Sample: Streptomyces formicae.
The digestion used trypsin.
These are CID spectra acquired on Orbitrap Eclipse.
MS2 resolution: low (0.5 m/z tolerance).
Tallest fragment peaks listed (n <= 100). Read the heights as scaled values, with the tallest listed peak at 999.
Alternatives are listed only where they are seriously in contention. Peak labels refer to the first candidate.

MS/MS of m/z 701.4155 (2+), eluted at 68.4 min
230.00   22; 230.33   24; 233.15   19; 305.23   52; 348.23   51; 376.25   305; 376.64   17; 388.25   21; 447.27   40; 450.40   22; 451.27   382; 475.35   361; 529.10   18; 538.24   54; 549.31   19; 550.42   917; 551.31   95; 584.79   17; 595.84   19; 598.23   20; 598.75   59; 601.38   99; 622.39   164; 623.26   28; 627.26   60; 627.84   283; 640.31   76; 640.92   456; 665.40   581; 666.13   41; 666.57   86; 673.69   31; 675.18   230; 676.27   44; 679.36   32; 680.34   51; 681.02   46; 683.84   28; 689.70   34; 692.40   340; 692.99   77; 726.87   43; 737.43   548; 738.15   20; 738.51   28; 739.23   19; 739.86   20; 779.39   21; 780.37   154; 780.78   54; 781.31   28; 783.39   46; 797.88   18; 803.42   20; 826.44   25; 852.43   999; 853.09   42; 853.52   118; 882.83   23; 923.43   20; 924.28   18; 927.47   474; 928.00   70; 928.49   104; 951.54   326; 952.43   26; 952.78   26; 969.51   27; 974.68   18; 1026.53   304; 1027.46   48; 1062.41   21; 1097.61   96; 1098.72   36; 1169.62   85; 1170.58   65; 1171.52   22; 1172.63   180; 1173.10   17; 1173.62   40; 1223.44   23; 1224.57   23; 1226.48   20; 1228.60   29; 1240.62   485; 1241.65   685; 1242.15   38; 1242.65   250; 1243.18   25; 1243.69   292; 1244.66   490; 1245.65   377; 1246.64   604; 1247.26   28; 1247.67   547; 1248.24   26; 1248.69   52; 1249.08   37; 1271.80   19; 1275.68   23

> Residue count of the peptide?
Number of residues: 7.

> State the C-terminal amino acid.
The residue is lysine (K).

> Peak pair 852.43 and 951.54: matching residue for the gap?
The distance between the peaks is 99.11, which fits the residue mass of valine (V), 99.07.

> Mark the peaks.
852.43 [b5]; 550.42 [y2]; 665.40 [y3]; 737.43 [b4]; 927.47 [y5]; 451.27 [y1]; 475.35 [b2]; 692.40 [prec-H2O^2]; 951.54 [b6]; 376.25 [b1]; 1026.53 [y6]; 622.39 [b3]; 780.37 [y4]; 551.31 [y2 iso1]; 348.23 [a1]; 1027.46 [y6 iso1]; 447.27 [a2]; 623.26 [b3 iso1]; 952.43 [b6 iso1]

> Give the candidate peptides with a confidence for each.
[TMTpro]-AVFDDVK[TMTpro]
Match confidence: confident, 99%

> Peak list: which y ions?
y1, y2, y3, y4, y5 and y6.

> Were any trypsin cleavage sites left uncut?
Missed sites: 0.

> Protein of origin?
Secreted protein (KY5_4662c, A0A291QD17), residues 233 to 239.

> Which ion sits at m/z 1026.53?
The signal at m/z 1026.53 is annotated y6: the last 6 residues (VFDDVK), charge 1+.